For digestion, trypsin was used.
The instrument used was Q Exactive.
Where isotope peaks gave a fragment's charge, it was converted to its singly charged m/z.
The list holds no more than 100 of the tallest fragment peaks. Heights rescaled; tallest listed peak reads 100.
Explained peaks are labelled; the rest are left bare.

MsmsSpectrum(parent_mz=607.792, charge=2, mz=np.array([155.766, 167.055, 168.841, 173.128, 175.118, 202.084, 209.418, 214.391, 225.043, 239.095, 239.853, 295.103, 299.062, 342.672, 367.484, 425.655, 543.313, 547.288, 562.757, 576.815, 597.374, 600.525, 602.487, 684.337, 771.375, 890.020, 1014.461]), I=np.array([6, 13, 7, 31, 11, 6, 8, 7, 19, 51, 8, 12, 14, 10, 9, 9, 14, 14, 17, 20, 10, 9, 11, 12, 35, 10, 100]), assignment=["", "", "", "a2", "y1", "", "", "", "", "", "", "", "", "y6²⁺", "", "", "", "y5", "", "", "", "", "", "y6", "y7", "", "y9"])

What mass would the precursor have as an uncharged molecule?
1213.569 Da, calculated as (m/z − 1.00728) × 2.

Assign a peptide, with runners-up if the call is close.
TVNESHGSVER
P(correct): 0.99
Alternatives: none found

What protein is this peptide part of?
E3 ubiquitin-protein ligase RNF213 (RNF213, Q63HN8), residues 1521 to 1531.

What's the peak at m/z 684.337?
The peak at m/z 684.337 belongs to y6, i.e. the last 6 residues (HGSVER), charge 1+.

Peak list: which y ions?
y1, y5, y6, y7 and y9.